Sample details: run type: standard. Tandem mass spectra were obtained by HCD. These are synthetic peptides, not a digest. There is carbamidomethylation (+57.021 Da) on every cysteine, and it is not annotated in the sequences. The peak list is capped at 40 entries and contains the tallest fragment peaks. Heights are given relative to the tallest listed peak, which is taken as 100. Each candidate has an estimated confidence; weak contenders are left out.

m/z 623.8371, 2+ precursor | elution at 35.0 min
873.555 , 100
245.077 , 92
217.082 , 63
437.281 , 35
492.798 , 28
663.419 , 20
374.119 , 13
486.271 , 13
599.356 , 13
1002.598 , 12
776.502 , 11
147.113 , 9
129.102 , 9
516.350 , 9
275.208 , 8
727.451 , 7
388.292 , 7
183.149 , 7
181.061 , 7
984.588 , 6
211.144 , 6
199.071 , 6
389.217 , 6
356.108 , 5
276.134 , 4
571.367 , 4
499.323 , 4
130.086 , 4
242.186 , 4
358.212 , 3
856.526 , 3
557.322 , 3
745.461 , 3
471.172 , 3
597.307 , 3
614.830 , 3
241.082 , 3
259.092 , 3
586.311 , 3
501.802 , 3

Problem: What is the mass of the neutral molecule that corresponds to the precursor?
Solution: The expression (m/z − 1.00728) × 2 evaluates to 1245.660 Da.

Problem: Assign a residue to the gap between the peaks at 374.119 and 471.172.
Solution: The residue matching the gap of 97.053 is proline (P), residue mass 97.053.

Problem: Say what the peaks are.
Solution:
y7: 873.56
b2: 245.08
a2: 217.08
y7++: 437.28
y8-H2O++: 492.80
y5: 663.42
b3: 374.12
PLFQ internal: 486.27
PLFQL internal: 599.36
y8: 1002.60
y6: 776.50
y1: 147.11
y1-H2O: 129.10
y4: 516.35
y2: 275.21
PLFQLK internal: 727.45
y3: 388.29
PL-CO internal: 183.15
y8-H2O: 984.59
PL internal: 211.14
LFQ internal: 389.22
b3-H2O: 356.11
FQ internal: 276.13
y4-NH3: 499.32
y1-NH3: 130.09
LK internal: 242.19
PLF internal: 358.21
y7-NH3: 856.53
y9-H2O++: 557.32
b4: 471.17
parent-H2O++: 614.83
EE-H2O internal: 241.08
EE internal: 259.09
y8++: 501.80

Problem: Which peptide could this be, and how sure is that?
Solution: DEEPLFQLKK
Estimated confidence: 99%
Other possibilities: none in contention

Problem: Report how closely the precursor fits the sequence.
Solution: Using the theoretical m/z of 623.8375, one obtains an error of -0.7 ppm.

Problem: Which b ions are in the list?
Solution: b2, b3 and b4.

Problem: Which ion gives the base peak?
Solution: The peak at m/z 873.555 comes from y7, that is, the last 7 residues (PLFQLKK), charge 1+.

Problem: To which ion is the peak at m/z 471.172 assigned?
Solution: That peak, m/z 471.172, is b4: the first 4 residues (DEEP), charge 1+.